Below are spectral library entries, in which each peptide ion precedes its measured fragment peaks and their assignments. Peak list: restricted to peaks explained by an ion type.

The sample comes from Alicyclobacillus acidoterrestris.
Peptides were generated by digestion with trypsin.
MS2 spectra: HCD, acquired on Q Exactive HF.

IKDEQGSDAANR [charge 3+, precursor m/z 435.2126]
101.070 | 15 [immonium Q];
158.092 | 20 [y1-NH3];
175.119 | 53 [y1];
242.187 | 15 [b2];
289.162 | 49 [y2];
360.199 | 90 [y3];
431.235 | 100 [y4];
468.245 | 14 [b4-H2O];
546.263 | 68 [y5];
633.293 | 32 [y6];
690.316 | 54 [y7]
Est. probability: 98%

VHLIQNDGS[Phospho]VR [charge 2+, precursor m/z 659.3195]
110.071 | 11 [immonium H];
175.119 | 13 [y1];
209.139 | 13 [a2];
223.155 | 6 [int(HL-CO)];
237.134 | 93 [b2];
251.150 | 9 [int(HL)];
274.187 | 13 [y2];
332.208 | 2 [b3-H2O];
350.218 | 57 [b3];
364.233 | 2 [int(HLI)];
400.230 | 22 [y4-H3PO4];
435.309 | 2 [a4];
463.303 | 6 [b4];
515.257 | 4 [y5-H3PO4];
560.796 | 33 [y10-H3PO4^2];
591.360 | 4 [b5];
609.784 | 4 [y10^2];
610.331 | 29 [parent-H3PO4^2];
629.300 | 15 [y6-H3PO4];
727.277 | 4 [y6];
757.358 | 33 [y7-H3PO4];
820.430 | 2 [b7];
837.326 | 2 [y7-H2O];
838.306 | 7 [y7-NH3];
870.442 | 66 [y8-H3PO4];
946.471 | 4 [b9-H3PO4];
968.421 | 10 [y8];
983.526 | 100 [y9-H3PO4];
1045.542 | 2 [b10-H3PO4];
1081.503 | 14 [y9]
Est. probability: 99%

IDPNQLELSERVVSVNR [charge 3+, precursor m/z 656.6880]
175.119 | 10 [y1];
201.123 | 10 [a2];
229.118 | 12 [b2];
229.129 | 4 [y4-H2O^2];
340.161 | 11 [int(PNQ)];
415.251 | 4 [y7^2];
475.262 | 6 [y4];
523.291 | 11 [y9^2];
574.331 | 3 [y5];
579.833 | 15 [y10^2];
580.336 | 19 [y10^2 iso1];
580.652 | 23 [y15^3];
635.349 | 4 [y11-H2O^2];
635.852 | 4 [y11-H2O^2 iso1];
644.354 | 32 [y11^2];
644.856 | 33 [y11^2 iso1];
673.396 | 4 [y6];
700.896 | 33 [y12^2];
701.398 | 51 [y12^2 iso1];
756.415 | 13 [y13-NH3^2];
764.926 | 35 [y13^2];
765.427 | 38 [y13^2 iso1];
813.439 | 7 [y14-NH3^2];
813.934 | 12 [y14-NH3^2 iso1];
821.946 | 47 [y14^2];
822.449 | 67 [y14^2 iso1];
861.965 | 5 [y15-NH3^2];
862.467 | 6 [y15-NH3^2 iso1];
862.968 | 7 [y15-NH3^2 iso2];
870.473 | 60 [y15^2];
870.975 | 100 [y15^2 iso1];
927.986 | 5 [y16^2]
Est. probability: 99%